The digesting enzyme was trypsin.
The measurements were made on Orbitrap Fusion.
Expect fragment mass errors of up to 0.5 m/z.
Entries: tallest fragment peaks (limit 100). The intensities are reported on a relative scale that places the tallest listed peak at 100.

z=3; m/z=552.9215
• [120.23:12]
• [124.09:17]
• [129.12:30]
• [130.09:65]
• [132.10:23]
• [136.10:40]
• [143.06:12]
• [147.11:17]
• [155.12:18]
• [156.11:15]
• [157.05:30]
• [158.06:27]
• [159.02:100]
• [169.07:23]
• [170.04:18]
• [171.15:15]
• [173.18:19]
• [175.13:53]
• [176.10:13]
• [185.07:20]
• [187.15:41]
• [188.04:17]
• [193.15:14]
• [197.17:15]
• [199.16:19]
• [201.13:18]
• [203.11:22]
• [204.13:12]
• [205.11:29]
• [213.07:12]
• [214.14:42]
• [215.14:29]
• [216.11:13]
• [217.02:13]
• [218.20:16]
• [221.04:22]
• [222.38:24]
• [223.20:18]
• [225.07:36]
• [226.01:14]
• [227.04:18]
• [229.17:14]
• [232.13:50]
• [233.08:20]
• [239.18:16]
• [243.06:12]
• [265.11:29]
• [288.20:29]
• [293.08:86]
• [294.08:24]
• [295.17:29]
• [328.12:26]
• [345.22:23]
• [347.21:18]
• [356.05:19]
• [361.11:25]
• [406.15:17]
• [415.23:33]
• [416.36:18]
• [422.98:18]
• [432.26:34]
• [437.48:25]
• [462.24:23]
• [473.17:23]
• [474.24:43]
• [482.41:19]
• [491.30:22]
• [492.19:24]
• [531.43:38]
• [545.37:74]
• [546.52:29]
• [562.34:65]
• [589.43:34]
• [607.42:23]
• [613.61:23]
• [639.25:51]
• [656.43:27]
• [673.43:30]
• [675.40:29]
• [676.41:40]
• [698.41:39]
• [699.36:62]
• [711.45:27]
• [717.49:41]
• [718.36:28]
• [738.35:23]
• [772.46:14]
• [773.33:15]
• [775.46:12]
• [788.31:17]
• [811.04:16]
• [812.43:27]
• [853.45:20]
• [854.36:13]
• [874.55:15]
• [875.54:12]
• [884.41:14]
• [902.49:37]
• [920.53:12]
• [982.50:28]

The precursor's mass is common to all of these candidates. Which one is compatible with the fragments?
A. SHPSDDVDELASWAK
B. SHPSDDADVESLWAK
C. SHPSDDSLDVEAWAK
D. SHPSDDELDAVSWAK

Option: A; peptide: SHPSDDVDELASWAK. Matching the b and y ions to the spectrum gives 12 for A, 10 for B, 6 for C and 7 for D.

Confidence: 99%
Fragment annotation: 159.02 immonium W; 562.34 y(5); 639.25 b(6); 225.07 b(2); 129.12 y(1)-H2O; 205.11 b(4)^2; 675.40 y(6); 982.50 b(9); 738.35 b(7); 491.30 y(4); 853.45 b(8); 147.11 y(1); 218.20 y(2); 197.17 a(2); 854.36 b(8) isotope